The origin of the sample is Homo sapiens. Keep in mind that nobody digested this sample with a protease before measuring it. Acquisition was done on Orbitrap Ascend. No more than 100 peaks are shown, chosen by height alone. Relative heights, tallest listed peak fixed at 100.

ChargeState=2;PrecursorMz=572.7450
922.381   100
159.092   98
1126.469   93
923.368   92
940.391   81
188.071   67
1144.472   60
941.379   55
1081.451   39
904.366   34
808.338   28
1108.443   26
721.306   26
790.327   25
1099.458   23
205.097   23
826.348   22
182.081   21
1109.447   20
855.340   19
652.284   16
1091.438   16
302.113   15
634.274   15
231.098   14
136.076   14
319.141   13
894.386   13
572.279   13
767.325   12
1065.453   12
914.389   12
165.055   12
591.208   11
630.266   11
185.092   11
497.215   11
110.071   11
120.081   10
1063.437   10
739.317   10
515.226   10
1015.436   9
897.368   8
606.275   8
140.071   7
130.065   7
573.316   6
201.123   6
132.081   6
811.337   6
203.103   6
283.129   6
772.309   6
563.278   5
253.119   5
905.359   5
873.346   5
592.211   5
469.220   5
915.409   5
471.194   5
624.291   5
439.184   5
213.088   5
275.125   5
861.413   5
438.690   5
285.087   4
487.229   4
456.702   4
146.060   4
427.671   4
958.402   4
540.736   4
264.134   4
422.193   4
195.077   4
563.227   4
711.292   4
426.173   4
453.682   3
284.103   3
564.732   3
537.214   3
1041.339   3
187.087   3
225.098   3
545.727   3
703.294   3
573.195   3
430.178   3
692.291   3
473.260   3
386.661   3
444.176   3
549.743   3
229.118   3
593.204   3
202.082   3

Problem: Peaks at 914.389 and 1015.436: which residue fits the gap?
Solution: That is a gap of 101.047, so it matches threonine (T) (residue mass 101.048).

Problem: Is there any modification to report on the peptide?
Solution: No, none.

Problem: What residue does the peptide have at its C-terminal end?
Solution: Tryptophan (W).

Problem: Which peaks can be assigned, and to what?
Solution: 110.071 H immonium, 120.081 F immonium, 159.092 W immonium, 187.087 y1-H2O, 202.082 int(SN), 203.103 a2, 205.097 y1, 213.088 b2-H2O, 225.098 int(HS), 231.098 b2, 275.125 int(HH), 302.113 y2-NH3, 319.141 y2, 422.193 int(FHH), 426.173 int(HSSN), 487.229 a4, 497.215 b4-H2O, 515.226 b4, 624.291 a5, 630.266 y5, 634.274 b5-H2O, 652.284 b5, 721.306 b6-H2O, 739.317 b6, 767.325 y6, 808.338 b7-H2O, 826.348 b7, 897.368 y7-NH3, 914.389 y7, 922.381 b8-H2O, 923.368 b8-NH3, 940.391 b8, 1015.436 y8

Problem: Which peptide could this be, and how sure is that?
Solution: ETFHHSSNW - very high

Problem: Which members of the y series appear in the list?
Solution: y1, y2, y5, y6, y7 and y8.